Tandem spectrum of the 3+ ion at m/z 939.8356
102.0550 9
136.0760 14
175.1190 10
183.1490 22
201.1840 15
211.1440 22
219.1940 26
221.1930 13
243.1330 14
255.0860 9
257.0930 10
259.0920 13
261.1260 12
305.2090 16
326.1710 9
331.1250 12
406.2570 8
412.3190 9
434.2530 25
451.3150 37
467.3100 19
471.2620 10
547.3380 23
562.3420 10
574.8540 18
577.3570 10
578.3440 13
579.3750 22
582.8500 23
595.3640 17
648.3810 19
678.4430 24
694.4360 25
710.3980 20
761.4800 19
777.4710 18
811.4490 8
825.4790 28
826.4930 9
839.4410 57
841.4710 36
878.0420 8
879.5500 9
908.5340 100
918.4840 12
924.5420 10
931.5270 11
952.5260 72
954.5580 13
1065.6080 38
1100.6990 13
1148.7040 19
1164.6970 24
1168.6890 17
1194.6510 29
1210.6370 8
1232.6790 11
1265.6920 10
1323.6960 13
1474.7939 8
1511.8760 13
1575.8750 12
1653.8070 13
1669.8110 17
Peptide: (+304.21)-ELYELLEETNDPLIM(+31.99)VQK(+304.21) (prob. 0.90)
Molecular formula: C111[13C]14H205N27[15N]2O41S | Calculated monoisotopic mass: 2816.4979 Da | Mass error: -4.6 ppm | Share of listed intensity explained: 52% | Bonds covered: 14 of 17 | Source protein: eIF3a PCI domain-containing protein (PTTT1_LOCUS14259, A0A8J9S3E1) | Taxon: Phaeodactylum tricornutum | Measured neutral mass: 2816.485 Da | Residues whose order the peaks leave open: T9-D11, P12-L13
What each peak is:
102.0550 9 imm E
136.0760 14 imm Y
175.1190 10 ?
183.1490 22 internal PL-CO
201.1840 15 ?
211.1440 22 internal PL
219.1940 26 ?
221.1930 13 ?
243.1330 14 internal EL
255.0860 9 ?
257.0930 10 ?
259.0920 13 internal EE
261.1260 12 ?
305.2090 16 whole tag
326.1710 9 internal DPL
331.1250 12 internal TND
406.2570 8 a1
412.3190 9 ?
434.2530 25 b1
451.3150 37 y1
467.3100 19 ?
471.2620 10 ?
547.3380 23 b2
562.3420 10 y2-NH3
574.8540 18 ?
577.3570 10 ?
578.3440 13 ?
579.3750 22 y2
582.8500 23 y7^2
595.3640 17 ?
648.3810 19 ?
678.4430 24 y3
694.4360 25 ?
710.3980 20 b3
761.4800 19 ?
777.4710 18 ?
811.4490 8 a4
825.4790 28 ?
826.4930 9 ?
839.4410 57 b4
841.4710 36 y4
878.0420 8 ?
879.5500 9 ?
908.5340 100 ?
918.4840 12 ?
924.5420 10 ?
931.5270 11 ?
952.5260 72 b5
954.5580 13 y5
1065.6080 38 b6
1100.6990 13 ?
1148.7040 19 ?
1164.6970 24 y7
1168.6890 17 ?
1194.6510 29 b7
1210.6370 8 ?
1232.6790 11 ?
1265.6920 10 ?
1323.6960 13 b8
1474.7939 8 ?
1511.8760 13 ?
1575.8750 12 ?
1653.8070 13 b11
1669.8110 17 ?

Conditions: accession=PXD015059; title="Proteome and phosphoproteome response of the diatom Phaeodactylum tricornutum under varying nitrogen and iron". Sample: Phaeodactylum tricornutum. Experimental condition: material: cells. Cleavage enzyme: trypsin. Data were collected on LTQ Orbitrap Velos.